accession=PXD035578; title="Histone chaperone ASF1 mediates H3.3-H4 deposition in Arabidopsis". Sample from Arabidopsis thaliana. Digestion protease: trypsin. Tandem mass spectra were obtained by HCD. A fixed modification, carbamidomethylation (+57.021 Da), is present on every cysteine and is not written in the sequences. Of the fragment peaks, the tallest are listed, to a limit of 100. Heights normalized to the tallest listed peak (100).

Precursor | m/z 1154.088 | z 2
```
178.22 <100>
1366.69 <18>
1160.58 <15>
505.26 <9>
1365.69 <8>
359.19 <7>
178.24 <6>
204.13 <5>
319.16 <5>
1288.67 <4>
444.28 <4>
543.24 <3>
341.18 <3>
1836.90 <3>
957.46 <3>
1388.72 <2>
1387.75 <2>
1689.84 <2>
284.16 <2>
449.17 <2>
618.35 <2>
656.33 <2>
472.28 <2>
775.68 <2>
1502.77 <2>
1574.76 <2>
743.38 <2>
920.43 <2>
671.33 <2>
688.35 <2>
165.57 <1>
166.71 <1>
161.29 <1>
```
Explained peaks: {"y2+": 204.13, "b3-H2O+": 284.16, "y3+": 319.16, "b4-H2O+": 341.18, "b4+": 359.19, "a5+": 444.28, "FDAD internal": 449.17, "b5+": 472.28, "y5+": 505.26, "PSGETA internal": 543.24, "y6+": 618.35, "y15-NH3++": 743.38, "b9+": 920.43, "y12+": 1160.58, "y13+": 1288.67, "y14+": 1387.75, "b14+": 1388.72, "y15+": 1502.77, "b17+": 1689.84}
Ranked matches:
1. STLGIFDADVKPSGETAISVDGK [99%]
Calculated mass: 2306.1642 Da
Bonds covered: 11 of 22
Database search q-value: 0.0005
Order taken from the database: S1-G4, F6-A8, P12-G14, E15-A17, S19-V20, G22-K23